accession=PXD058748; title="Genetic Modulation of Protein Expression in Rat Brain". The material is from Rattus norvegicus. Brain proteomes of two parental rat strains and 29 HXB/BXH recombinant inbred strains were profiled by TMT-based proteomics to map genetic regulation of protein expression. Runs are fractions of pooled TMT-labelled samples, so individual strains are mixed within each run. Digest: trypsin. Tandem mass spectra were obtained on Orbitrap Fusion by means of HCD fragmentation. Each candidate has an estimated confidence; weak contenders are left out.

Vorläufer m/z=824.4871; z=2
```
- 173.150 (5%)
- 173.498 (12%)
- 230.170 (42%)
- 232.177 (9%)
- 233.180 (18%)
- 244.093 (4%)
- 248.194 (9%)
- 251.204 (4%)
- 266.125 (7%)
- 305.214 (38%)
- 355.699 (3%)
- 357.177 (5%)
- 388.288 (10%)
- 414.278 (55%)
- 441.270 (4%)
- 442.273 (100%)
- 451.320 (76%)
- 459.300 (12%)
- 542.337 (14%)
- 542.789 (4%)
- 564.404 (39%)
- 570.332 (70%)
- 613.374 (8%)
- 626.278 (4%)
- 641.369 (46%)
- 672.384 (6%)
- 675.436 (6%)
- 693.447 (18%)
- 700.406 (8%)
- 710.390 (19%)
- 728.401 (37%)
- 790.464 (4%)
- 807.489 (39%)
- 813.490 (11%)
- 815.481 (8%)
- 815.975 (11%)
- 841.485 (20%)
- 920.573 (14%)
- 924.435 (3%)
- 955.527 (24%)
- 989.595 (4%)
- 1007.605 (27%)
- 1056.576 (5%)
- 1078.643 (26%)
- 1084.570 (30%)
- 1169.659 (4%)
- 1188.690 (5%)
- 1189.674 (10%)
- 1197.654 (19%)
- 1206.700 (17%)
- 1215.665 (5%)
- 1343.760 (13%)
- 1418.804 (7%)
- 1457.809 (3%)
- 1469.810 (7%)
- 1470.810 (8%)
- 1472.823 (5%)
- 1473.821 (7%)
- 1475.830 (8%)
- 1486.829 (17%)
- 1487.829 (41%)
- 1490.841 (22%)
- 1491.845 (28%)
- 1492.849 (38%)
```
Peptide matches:
1) [TMTpro]-HQASINELK[TMTpro] (confidence 0.99)
Elemental formula: C60[13C]14H124N16[15N]4O21; Mass error: -0.3 ppm; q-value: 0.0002; Taxon: Rattus norvegicus; Stretches of unproven order: none
Peak labels:
```
- 173.150 (5%) (?)
- 173.498 (12%) (?)
- 230.170 (42%) (?)
- 232.177 (9%) (?)
- 233.180 (18%) (?)
- 244.093 (4%) (internal NE)
- 248.194 (9%) (?)
- 251.204 (4%) (?)
- 266.125 (7%) (?)
- 305.214 (38%) (cleaved tag)
- 355.699 (3%) (b4-H2O++)
- 357.177 (5%) (internal INE)
- 388.288 (10%) (?)
- 414.278 (55%) (a1)
- 441.270 (4%) (?)
- 442.273 (100%) (b1)
- 451.320 (76%) (y1)
- 459.300 (12%) (?)
- 542.337 (14%) (a2)
- 542.789 (4%) (b7++)
- 564.404 (39%) (y2)
- 570.332 (70%) (b2)
- 613.374 (8%) (a3)
- 626.278 (4%) (?)
- 641.369 (46%) (b3)
- 672.384 (6%) (?)
- 675.436 (6%) (y3-H2O)
- 693.447 (18%) (y3)
- 700.406 (8%) (a4)
- 710.390 (19%) (b4-H2O)
- 728.401 (37%) (b4)
- 790.464 (4%) (y4-NH3)
- 807.489 (39%) (y4)
- 813.490 (11%) (a5)
- 815.481 (8%) (precursor-H2O++)
- 815.975 (11%) (precursor-NH3++)
- 841.485 (20%) (b5)
- 920.573 (14%) (y5)
- 924.435 (3%) (?)
- 955.527 (24%) (b6)
- 989.595 (4%) (y6-H2O)
- 1007.605 (27%) (y6)
- 1056.576 (5%) (a7)
- 1078.643 (26%) (y7)
- 1084.570 (30%) (b7)
- 1169.659 (4%) (a8)
- 1188.690 (5%) (y8-H2O)
- 1189.674 (10%) (y8-NH3)
- 1197.654 (19%) (b8)
- 1206.700 (17%) (y8)
- 1215.665 (5%) (?)
- 1343.760 (13%) (?)
- 1418.804 (7%) (?)
- 1457.809 (3%) (?)
- 1469.810 (7%) (?)
- 1470.810 (8%) (?)
- 1472.823 (5%) (?)
- 1473.821 (7%) (?)
- 1475.830 (8%) (?)
- 1486.829 (17%) (?)
- 1487.829 (41%) (?)
- 1490.841 (22%) (?)
- 1491.845 (28%) (?)
- 1492.849 (38%) (?)
```